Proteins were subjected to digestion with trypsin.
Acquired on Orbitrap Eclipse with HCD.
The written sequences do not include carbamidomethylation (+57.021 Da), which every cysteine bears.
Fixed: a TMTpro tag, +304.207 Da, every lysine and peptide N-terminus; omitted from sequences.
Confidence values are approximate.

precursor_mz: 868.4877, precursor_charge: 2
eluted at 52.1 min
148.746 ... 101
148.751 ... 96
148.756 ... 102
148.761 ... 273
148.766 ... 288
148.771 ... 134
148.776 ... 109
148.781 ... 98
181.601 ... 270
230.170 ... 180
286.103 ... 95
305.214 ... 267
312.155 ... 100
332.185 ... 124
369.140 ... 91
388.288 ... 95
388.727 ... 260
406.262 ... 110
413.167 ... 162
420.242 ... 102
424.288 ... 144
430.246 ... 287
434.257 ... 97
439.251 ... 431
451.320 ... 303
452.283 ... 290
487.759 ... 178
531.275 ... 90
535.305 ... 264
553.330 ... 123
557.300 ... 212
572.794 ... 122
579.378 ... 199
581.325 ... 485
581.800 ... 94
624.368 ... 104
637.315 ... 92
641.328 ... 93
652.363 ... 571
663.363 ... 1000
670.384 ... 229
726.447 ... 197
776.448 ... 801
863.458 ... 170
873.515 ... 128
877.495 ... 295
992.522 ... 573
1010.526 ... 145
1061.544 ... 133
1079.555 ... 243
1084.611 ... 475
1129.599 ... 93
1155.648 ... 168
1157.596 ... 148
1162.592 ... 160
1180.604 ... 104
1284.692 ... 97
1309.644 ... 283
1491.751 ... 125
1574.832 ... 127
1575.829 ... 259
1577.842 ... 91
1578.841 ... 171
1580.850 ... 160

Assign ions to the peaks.
992.522 = b6-H2O; 652.363 = b3; 581.325 = b2; 1084.611 = y6; 451.320 = y1; 452.283 = b1; 305.214 = whole tag; 579.378 = y2; 726.447 = y3; 863.458 = b5; 1155.648 = y7; 1157.596 = b7; 1010.526 = b6; 424.288 = a1; 873.515 = y4; 553.330 = a2; 624.368 = a3; 1284.692 = y8; 1129.599 = a7

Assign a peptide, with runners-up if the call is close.
  FEAPNFFQK (prob. 0.99)

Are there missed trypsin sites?
Zero missed sites.